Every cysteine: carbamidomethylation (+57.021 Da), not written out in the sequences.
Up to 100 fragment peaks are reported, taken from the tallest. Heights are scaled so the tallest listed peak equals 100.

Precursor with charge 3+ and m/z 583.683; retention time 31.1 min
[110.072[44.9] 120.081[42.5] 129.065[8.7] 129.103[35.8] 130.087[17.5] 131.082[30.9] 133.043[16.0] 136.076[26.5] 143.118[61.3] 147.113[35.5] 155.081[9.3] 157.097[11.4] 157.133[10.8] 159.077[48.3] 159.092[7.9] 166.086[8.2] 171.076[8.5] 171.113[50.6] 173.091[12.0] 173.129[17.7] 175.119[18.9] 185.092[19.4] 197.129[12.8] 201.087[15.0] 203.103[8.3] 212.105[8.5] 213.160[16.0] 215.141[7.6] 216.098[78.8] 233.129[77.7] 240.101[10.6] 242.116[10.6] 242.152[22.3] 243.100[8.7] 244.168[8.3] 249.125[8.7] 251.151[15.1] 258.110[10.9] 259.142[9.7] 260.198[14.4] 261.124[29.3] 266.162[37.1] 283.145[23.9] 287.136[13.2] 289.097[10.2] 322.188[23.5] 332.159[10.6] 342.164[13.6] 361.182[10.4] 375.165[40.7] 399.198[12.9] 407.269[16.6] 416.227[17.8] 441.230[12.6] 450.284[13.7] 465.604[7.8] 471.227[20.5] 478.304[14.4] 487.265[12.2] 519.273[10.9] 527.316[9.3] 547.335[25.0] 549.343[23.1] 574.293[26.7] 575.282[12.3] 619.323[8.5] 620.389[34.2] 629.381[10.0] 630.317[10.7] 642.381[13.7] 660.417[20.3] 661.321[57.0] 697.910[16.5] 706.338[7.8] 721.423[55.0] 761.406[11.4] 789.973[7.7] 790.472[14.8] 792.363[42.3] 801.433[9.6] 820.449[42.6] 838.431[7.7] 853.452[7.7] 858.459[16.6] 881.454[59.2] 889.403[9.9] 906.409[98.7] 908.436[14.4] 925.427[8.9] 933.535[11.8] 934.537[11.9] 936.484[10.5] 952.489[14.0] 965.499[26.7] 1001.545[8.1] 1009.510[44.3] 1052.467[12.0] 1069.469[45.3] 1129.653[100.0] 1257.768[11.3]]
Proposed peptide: AVALHKPVLCLFRPK
Probability: 99%
Monoisotopic mass: 1748.0284 Da; Bonds covered: 11 of 14; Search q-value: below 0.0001; Source protein: 2'-deoxynucleoside 5'-phosphate N-hydrolase 1 (DNPH1, E1BM28); Protein positions: 102-116; Precursor neutral mass: 1748.027 Da; Residues whose order the peaks leave open: A1-V2, P7-V8, F12-R13
Assigned peaks: 110.072 imm H, 120.081 imm F, 129.103 y1-H2O, 130.087 y1-NH3, 133.043 imm C(cam), 143.118 a2, 147.113 y1, 171.113 b2, 242.152 b3, 244.168 y2, 322.188 internal-ALH, 450.284 internal-ALHK, 547.335 y4, 620.389 b6, 629.381 y10^2, 660.417 y5, 697.910 y11^2, 789.973 y13^2, 820.449 y6, 933.535 y7, 934.537 y7+i, 1129.653 y9, 1257.768 y10

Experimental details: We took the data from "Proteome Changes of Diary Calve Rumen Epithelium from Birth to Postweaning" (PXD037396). Sample source (organism): Bos taurus. Experimental condition: strain: Holstein; material: rumen epithelium. Digestion: trypsin. The spectra come from Q Exactive HF, and fragmentation was by HCD.